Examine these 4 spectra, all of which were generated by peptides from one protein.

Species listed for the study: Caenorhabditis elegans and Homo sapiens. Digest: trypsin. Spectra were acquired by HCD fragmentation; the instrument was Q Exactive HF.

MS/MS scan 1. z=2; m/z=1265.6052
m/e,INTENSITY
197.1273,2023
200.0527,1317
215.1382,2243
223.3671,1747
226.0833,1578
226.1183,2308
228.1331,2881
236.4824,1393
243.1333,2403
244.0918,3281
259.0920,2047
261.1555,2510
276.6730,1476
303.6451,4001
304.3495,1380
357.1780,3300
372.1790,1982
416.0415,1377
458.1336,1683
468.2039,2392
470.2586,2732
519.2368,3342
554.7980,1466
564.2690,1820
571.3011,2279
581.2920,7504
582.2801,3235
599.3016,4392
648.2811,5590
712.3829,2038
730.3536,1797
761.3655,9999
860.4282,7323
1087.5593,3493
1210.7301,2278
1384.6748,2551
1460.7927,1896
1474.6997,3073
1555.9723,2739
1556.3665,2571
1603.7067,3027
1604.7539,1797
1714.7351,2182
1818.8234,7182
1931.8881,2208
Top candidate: ELENLLSQEEEENIVLEEENK - 99%
Fragment assignments:
  761.3655 y6
  581.2920 b5-H2O
  860.4282 y7
  1818.8234 y15
  648.2811 y5
  599.3016 b5
  1087.5593 y9
  519.2368 y4
  357.1780 internal LEN
  244.0918 internal EN
  582.2801 b5-NH3
  1474.6997 y12
  1603.7067 y13
  228.1331 internal NL
  470.2586 internal LENL
  261.1555 y2
  243.1333 b2
  468.2039 b4-H2O
  215.1382 a2
  1931.8881 y16
  1714.7351 y14-NH3
  259.0920 internal EE
  712.3829 b6
  372.1790 b3
  226.0833 internal EN-H2O

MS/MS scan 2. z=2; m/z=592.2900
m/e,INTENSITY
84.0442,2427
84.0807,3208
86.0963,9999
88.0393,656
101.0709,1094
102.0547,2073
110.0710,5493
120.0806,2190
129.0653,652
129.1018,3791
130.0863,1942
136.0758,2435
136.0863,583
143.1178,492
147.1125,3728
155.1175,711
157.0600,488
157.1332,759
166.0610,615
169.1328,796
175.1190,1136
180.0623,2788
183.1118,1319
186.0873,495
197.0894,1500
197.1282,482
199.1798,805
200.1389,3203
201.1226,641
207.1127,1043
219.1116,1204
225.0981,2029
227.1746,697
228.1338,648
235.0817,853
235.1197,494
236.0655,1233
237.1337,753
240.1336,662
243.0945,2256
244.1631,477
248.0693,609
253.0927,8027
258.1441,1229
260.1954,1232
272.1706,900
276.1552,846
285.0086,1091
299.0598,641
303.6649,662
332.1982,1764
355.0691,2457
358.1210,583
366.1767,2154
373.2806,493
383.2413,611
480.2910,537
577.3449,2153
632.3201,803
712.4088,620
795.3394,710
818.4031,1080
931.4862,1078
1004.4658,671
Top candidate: DHLWNELEK - 99%
Fragment assignments:
  86.0963 Imm-L/I
  253.0927 b2
  110.0710 Imm-H
  129.1018 y1-H2O
  147.1125 y1
  84.0807 Imm-K-NH3
  84.0442 Imm-E-H2O
  366.1767 b3
  102.0547 Imm-E
  225.0981 a2
  130.0863 y1-NH3
  258.1441 y2-H2O
  818.4031 y6
  931.4862 y7
  235.0817 b2-H2O
  276.1552 y2
  632.3201 y5
  795.3394 b6
  88.0393 a1

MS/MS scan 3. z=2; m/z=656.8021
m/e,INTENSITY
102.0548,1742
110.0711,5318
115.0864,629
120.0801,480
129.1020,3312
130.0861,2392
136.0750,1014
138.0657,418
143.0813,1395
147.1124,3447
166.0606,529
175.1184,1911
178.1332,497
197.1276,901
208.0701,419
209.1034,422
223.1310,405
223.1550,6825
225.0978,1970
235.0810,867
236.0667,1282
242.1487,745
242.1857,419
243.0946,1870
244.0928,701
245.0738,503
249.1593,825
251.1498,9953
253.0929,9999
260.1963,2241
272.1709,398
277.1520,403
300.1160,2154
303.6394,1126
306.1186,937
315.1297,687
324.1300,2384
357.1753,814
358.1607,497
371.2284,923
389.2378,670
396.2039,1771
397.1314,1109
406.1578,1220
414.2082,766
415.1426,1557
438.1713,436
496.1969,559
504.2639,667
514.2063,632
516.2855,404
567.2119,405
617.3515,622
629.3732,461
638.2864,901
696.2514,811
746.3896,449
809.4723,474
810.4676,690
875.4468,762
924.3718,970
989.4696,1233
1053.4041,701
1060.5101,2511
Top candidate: DHANEELDELK - 99%
Fragment assignments:
  253.0929 b2
  110.0711 Imm-H
  147.1124 y1
  129.1020 y1-H2O
  1060.5101 y9
  130.0861 y1-NH3
  324.1300 b3
  260.1963 y2
  225.0978 a2
  102.0548 Imm-E
  989.4696 y8
  924.3718 b8
  306.1186 b3-H2O
  371.2284 y3-H2O
  235.0810 b2-H2O
  696.2514 b6
  875.4468 y7
  244.0928 internal NE
  1053.4041 b9
  315.1297 internal ANE
  389.2378 y3
  504.2639 y4
  617.3515 y5
  245.0738 internal DE
  358.1607 internal ELD
  746.3896 y6
  438.1713 b4
  209.1034 internal HA
  242.1857 y2-H2O
  567.2119 b5

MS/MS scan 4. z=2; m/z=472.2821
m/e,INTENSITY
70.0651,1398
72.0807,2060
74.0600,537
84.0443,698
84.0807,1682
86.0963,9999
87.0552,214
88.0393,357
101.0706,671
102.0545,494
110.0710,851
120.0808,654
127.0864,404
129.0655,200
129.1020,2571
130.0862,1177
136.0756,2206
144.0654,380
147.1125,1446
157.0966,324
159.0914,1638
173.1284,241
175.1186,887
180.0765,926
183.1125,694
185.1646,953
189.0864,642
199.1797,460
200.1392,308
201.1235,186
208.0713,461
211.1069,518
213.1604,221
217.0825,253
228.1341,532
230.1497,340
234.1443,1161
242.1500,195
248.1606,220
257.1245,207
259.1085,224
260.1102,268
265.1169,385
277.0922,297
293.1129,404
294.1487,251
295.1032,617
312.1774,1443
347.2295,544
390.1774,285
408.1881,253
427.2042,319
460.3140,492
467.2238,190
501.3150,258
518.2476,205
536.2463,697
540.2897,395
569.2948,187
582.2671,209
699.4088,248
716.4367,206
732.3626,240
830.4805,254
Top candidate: LNQQLLSK - 99%
Fragment assignments:
  86.0963 Imm-L/I
  129.1020 y1-H2O
  84.0807 Imm-K-NH3
  147.1125 y1
  130.0862 y1-NH3
  234.1443 y2
  84.0443 Imm-Q-NH3
  101.0706 Imm-Q
  347.2295 y3
  228.1341 b2
  211.1069 b2-NH3
  460.3140 y4
  200.1392 a2
  830.4805 y7
  699.4088 y6-NH3
  87.0552 Imm-N
  716.4367 y6
  467.2238 b4-NH3

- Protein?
  Golgin subfamily B member 1 (GOLGB1, Q14789, Homo sapiens).